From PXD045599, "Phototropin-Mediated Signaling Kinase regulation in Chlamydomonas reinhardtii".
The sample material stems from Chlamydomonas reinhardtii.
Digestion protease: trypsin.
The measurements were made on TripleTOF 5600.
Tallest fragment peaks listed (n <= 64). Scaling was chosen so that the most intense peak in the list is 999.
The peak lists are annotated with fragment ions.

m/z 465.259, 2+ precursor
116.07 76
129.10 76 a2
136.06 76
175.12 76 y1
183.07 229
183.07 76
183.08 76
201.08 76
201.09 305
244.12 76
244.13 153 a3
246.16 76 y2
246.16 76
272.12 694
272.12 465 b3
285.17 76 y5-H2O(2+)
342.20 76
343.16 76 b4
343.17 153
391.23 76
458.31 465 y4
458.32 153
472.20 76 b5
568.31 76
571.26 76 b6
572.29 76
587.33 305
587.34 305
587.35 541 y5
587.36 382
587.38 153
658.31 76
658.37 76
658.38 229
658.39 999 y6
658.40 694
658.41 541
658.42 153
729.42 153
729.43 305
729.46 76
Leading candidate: GVDAEVLAR
Confidence in the match: 98%
Mods: none
Elemental formula: C39H68N12O14
Monoisotopic mass: 928.4978 Da
Explained intensity: 35%
Backbone bonds with an ion: 6 of 8
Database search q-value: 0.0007
Protein match: Uncharacterized protein (CHLRE_09g401108v5, A0A2K3DF16)
Protein's organism: Chlamydomonas reinhardtii
Observed mass: 928.503 Da